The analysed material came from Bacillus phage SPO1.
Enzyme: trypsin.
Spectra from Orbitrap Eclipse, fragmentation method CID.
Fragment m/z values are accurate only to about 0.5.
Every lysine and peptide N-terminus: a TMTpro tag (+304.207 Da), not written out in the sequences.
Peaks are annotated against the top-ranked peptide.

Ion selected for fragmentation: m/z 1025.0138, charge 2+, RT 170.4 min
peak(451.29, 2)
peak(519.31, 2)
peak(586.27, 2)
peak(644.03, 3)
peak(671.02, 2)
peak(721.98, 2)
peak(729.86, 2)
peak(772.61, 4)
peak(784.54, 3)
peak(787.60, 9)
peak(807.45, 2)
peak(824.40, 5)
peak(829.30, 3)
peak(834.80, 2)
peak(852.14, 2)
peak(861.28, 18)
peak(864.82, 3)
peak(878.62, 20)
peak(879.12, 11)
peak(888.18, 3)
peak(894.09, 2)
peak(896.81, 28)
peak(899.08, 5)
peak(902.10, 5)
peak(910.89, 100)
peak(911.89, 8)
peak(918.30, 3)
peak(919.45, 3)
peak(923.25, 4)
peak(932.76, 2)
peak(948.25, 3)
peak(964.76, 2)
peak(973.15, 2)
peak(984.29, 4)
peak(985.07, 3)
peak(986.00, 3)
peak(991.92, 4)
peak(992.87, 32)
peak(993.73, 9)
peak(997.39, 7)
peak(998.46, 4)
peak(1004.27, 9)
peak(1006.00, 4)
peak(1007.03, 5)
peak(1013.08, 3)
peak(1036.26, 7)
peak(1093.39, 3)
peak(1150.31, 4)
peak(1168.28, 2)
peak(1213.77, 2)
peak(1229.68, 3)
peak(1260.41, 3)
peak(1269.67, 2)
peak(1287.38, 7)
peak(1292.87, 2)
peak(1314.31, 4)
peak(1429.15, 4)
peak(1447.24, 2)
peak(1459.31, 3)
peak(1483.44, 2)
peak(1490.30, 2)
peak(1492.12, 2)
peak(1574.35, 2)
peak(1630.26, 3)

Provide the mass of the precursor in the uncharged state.
2048.013 Da [(m/z − 1.00728) × 2].

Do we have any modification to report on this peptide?
Yes. What should be reported: oxidation on M14.

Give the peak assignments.
y8 899.08, y10 1013.08, b6 923.25, b7 1036.26, b8 1093.39, b9 1150.31, b10 1287.38, b13^2 787.60, b14^2 861.28, b15^2 910.89

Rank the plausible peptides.
DVTGFVLGGHGDDM(+15.99)VPL, probability 0.99